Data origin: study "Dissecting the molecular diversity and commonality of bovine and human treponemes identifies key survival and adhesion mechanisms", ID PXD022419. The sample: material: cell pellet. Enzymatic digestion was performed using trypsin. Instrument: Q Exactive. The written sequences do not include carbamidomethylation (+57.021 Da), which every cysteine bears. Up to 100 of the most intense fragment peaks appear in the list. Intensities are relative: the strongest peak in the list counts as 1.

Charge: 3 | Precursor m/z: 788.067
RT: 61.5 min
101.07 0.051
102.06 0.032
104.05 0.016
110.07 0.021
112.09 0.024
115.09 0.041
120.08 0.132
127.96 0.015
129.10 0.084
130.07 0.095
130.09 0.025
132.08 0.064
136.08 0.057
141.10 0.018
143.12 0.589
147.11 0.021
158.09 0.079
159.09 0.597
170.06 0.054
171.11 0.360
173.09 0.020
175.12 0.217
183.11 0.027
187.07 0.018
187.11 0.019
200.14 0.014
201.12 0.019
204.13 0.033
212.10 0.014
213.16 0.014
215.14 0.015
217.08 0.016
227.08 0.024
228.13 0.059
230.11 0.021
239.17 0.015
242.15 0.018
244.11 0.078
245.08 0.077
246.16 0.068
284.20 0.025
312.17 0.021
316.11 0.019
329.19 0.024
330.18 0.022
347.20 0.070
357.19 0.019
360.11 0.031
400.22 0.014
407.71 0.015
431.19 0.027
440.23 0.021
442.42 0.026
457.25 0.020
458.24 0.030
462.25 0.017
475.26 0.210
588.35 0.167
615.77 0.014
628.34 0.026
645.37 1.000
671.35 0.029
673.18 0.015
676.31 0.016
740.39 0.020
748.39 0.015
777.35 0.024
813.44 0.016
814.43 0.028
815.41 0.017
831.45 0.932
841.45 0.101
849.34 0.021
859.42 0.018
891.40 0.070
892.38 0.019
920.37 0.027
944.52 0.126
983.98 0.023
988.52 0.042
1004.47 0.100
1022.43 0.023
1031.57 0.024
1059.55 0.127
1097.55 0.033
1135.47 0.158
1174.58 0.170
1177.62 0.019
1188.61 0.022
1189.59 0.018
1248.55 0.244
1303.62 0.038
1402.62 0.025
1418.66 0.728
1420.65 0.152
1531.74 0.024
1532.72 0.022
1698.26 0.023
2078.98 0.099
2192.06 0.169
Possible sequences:
1. AVLNTARDFADEDIWGIQTAR | confident
PTMs: none | Theoretical neutral mass: 2361.1713 Da | Cleavages seen: 15 of 20 | Protein: Flagellar filament outer layer protein (flaA, A0A0B7GZY3) | Location: 286-306 | Order taken from the database: A1-V2, N4-D8
Marked peaks: Imm-Q (101.07), Imm-E (102.06), Imm-R-17 (112.09), Imm-F (120.08), a2 (143.12), y1-17 (158.09), Imm-W (159.09), b2 (171.11), int(TA) (173.09), y1 (175.12), int(AD) (187.07), int(LN-28) (200.14), int(QT-18) (212.10), int(VL) (213.16), int(DE-28) (217.08), int(LN) (228.13), int(QT) (230.11), int(IQ) (242.15), int(WG) (244.11), int(DE) (245.08), y2 (246.16), b3 (284.20), int(ADE) (316.11), y3-17 (330.18), y3 (347.20), int(IWG) (357.19), int(DED) (360.11), int(LNTA) (400.22), y7-17^2+ (407.71), y4-18 (457.25), y4-17 (458.24), y4 (475.26), y5 (588.35), y6-17 (628.34), y6 (645.37), y7-18 (813.44), y7-17 (814.43), y7 (831.45), b8 (841.45), b15^2+ (859.42), y8 (944.52), b9 (988.52), a10 (1031.57), b10 (1059.55), b11 (1174.58), y10 (1188.61), b12 (1303.62), b13 (1418.66), b14 (1531.74), y18 (2078.98), y19 (2192.06)